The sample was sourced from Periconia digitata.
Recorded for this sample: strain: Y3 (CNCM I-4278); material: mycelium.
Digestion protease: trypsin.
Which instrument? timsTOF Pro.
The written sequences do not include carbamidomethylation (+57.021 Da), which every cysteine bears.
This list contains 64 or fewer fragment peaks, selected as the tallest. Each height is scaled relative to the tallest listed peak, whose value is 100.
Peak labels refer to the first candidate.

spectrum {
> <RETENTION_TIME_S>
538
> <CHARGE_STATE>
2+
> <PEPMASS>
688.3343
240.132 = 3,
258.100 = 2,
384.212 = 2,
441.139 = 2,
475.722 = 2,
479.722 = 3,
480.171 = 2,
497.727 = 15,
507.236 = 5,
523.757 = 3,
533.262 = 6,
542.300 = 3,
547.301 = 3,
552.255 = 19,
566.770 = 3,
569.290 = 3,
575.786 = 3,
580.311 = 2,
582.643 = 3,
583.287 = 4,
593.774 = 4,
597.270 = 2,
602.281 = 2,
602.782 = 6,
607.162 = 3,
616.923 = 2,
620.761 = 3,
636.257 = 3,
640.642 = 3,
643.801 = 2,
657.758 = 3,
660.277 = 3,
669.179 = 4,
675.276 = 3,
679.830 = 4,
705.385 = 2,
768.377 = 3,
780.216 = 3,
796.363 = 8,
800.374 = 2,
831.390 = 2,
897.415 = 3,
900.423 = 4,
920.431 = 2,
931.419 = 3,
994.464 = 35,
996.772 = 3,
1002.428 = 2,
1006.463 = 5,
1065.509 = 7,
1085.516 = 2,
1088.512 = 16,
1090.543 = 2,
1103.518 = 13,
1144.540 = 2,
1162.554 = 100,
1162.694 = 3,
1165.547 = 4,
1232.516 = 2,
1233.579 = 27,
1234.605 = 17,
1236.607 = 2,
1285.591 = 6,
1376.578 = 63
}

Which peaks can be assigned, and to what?
240.132 int. AAP, 507.236 y5, 533.262 y11²⁺, 580.311 b7, 679.830 p-NH3²⁺, 768.377 b9, 796.363 y8, 897.415 y9, 994.464 y10, 1065.509 y11, 1144.540 y12-H2O, 1162.554 y12, 1233.579 y13

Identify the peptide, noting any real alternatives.
  AAAPAPTSTTGDTSK: 0.99

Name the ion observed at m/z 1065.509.
Ion y11 is the peak at m/z 1065.509: the last 11 residues (APTSTTGDTSK), charge 1+.

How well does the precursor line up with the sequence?
The mass error is -6.3 ppm, as the calculated m/z is 688.3386.

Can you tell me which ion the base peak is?
The annotation at m/z 1162.554 is y12, which stands for the last 12 residues (PAPTSTTGDTSK), charge 1+.

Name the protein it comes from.
Poly(A)+ RNA export protein (PDIGIT_LOCUS11850, A0A9W4UM52), residues 8 to 22.